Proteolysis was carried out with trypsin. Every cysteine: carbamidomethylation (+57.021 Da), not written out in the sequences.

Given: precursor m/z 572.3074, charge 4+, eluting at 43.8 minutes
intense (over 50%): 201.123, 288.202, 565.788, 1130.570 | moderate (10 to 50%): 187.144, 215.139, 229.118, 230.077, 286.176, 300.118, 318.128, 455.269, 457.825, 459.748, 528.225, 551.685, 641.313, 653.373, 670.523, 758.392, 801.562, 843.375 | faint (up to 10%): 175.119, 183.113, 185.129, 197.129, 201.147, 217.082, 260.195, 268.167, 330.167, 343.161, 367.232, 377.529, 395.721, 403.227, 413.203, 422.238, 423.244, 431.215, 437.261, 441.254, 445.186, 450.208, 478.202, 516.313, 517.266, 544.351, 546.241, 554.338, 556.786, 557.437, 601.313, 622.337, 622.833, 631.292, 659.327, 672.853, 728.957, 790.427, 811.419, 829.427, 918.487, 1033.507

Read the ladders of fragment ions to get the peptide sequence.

Precursor m/z = 572.3074, charge = 4+, neutral mass = 2285.200 Da.

y series, reading in from the C-terminus, initial value water plus a proton (19.018):
y1 175.119: +156.101 = R
y2 288.202: +113.083 = L/I
y3 403.227: +115.025 = D
y4 516.313: +113.086 = L/I
y5 653.373: +137.060 = H
y6 790.427: +137.054 = H
y(n) 918.487: +128.060 = tentatively Q, or A + G, order unknown
y(n) 1033.507: +115.020 = D
y(n) 1130.570: +97.063 = P
The gap from the last y ion to the whole peptide (MH+) is 1155.64, which corresponds to an unassigned stretch

b series, N-terminal residue first, counted from a proton (1.007):
b2 229.118: +228.111 = tentatively D + L/I, or E + V, or M + P, order unknown
b3 330.167: +101.049 = T
b4 445.186: +115.019 = D
b5 546.241: +101.055 = T
b6 659.327: +113.086 = L/I
b7 758.392: +99.065 = V
b8 829.427: +71.035 = A

b 829.427 plus y 1130.570 differs from the neutral mass plus two protons by 327.22 = an unassigned stretch

Sequence with mass gaps: (228.111 Da)TDTLVA(327.22 Da)PD(128.060 Da)HHLDLR. L = Leu or Ile.

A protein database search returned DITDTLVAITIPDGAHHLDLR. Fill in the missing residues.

The gap of 228.111 is DI, calculated 228.111.
The gap of 327.22 is ITI, calculated 327.216.
The gap of 128.060 is GA, calculated 128.059.
Its calculated mass is 2285.202 Da, and the precursor gives 2285.200.

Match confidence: confident, 99%
Fragment ions:
* 565.788 = y10++
* 201.123 = a2+
* 288.202 = y2+
* 1130.570 = y10+
* 187.144 = internal IT-CO
* 459.748 = y8++
* 653.373 = y5+
* 229.118 = b2+
* 318.128 = internal TDT
* 286.176 = internal AIT
* 300.118 = internal TDT-H2O
* 528.225 = b5-H2O+
* 641.313 = b6-H2O+
* 215.139 = internal IT
* 758.392 = b7+
* 217.082 = internal TD
* 918.487 = y8+
* 377.529 = y10+++
* 659.327 = b6+
* 672.853 = y12++
* 517.266 = y9++
* 546.241 = b5+
* 431.215 = internal ITDT
* 516.313 = y4+
* 330.167 = b3+
* 790.427 = y6+
* 1033.507 = y9+
* 403.227 = y3+
* 175.119 = y1+
* 829.427 = b8+
* 268.167 = internal AIT-H2O
* 622.337 = y11++
* 478.202 = internal PDGAH
* 811.419 = b8-H2O+
* 395.721 = y6++
* 197.129 = internal IT-H2O
* 185.129 = internal AI
* 556.786 = y10-H2O++
* 422.238 = y7-H2O++
* 445.186 = b4+